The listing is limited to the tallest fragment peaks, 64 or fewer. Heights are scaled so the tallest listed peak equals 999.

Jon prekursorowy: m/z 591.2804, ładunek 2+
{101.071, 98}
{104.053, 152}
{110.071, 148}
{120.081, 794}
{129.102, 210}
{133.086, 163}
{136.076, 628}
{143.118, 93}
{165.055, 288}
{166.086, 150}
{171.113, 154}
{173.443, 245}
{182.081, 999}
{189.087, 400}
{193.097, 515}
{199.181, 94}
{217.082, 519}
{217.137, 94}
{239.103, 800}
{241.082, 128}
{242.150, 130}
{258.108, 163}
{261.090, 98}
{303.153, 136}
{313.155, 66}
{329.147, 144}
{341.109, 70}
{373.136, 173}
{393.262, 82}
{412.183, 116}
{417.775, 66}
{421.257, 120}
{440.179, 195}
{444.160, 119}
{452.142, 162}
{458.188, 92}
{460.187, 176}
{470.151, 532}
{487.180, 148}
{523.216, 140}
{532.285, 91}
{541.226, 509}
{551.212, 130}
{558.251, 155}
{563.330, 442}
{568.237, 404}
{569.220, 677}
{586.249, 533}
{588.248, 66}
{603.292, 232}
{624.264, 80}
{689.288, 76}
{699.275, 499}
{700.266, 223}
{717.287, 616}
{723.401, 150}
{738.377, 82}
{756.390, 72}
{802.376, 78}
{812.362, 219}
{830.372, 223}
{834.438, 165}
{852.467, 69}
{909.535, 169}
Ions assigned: y(1) +Y at 182.08; y(2) +G at 239.10; b(2) +QE at 258.11; b(3) +D at 373.14; b(5) +GG at 487.18; b(6) +V at 586.25; b(7) +M at 717.29; b(8) +I at 830.37; b(2)-17 at 241.08; b(5)-17 at 470.15; b(6)-18 at 568.24; b(6)-17 at 569.22; b(7)-18 at 699.28; b(7)-17 at 700.27; b(8)-18 at 812.36; a(1) at 101.07; a(6) at 558.25; a(7) at 689.29; a(8) at 802.38; int. IG-28 at 143.12; int. IG at 171.11; int. DGGV at 329.15; imm M at 104.05; imm Y at 136.08
Proposed peptide: QEDGGVMIIGY, secure
Mods: none; Chemical formula: C51H80N12O18S; Calculated mass: 1180.5434 Da; Error: +2.4 ppm; Explained intensity: 51%; Organism: Homo sapiens; Precursor neutral mass: 1180.546 Da

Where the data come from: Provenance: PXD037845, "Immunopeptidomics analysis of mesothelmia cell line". The biological material was derived from Homo sapiens. Enzyme: none (no digestion step). The mass spectrometer was Orbitrap Fusion.